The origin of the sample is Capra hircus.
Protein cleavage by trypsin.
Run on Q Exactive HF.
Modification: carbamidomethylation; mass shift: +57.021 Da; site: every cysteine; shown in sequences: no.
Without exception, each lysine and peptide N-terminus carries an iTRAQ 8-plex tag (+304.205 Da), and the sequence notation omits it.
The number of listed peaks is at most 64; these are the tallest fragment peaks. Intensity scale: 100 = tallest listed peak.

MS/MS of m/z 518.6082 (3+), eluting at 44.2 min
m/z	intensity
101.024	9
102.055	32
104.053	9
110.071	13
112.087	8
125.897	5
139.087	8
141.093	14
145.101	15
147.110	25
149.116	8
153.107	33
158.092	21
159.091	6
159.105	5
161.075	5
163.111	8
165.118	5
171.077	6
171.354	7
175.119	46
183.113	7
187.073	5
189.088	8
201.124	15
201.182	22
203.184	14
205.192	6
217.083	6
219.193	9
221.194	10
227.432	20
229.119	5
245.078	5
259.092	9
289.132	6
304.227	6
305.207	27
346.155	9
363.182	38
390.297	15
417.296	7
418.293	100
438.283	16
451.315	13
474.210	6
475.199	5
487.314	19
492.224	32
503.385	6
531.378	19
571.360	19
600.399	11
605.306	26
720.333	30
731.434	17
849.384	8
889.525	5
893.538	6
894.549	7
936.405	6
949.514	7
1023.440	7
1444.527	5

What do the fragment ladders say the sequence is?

For precursor m/z 518.6082 and charge 3+: neutral mass 1552.803 Da.

y ions, from the C-terminus, starting at water plus a proton (19.018):
y1 175.119: +156.101 = R
y3 363.182: +188.063 = a gap (could be G + M, or S + T, in either order)
y4 492.224: +129.042 = E
y5 605.306: +113.082 = L/I
y6 720.333: +115.027 = D
y7 849.384: +129.051 = E
y8 936.405: +87.021 = S
y9 1023.440: +87.035 = S
Step from the last y ion to MH+: 530.37 = a gap consistent with L/I + L/I, after taking off the terminal +304.21

Start at 1.007 (a proton) and follow the b series from the N-terminus:
b1 418.293: +417.286 = L/I with the terminal +304.21
b2 531.378: +113.085 = L/I
b(n) 949.514: +418.136 = an unread stretch

Partial sequence: LLSSEDLE(188.063 Da)R. Each L may be isoleucine.

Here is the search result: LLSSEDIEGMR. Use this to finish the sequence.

GM weighs 188.062, for the gap of 188.063.
Calculated mass 1552.807 Da; observed 1552.803 Da.

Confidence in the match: 99%
Assignments: [(418.293, "b1"), (175.119, "y1"), (363.182, "y3"), (102.055, "imm(E)"), (492.224, "y4"), (720.333, "y6"), (605.306, "y5"), (158.092, "y1-17"), (531.378, "b2"), (201.124, "int(LS)"), (390.297, "a1"), (600.399, "b3-18"), (104.053, "imm(M)"), (346.155, "y3-17"), (112.087, "imm(R-17)"), (849.384, "y7"), (189.088, "int(SE-28)"), (183.113, "int(LS-18)"), (1023.440, "y9"), (949.514, "b6"), (936.405, "y8"), (217.083, "int(SE)"), (503.385, "a2"), (474.210, "y4-18"), (289.132, "y2-17"), (187.073, "int(EG)"), (229.119, "int(DI)"), (245.078, "int(ED)"), (475.199, "y4-17")]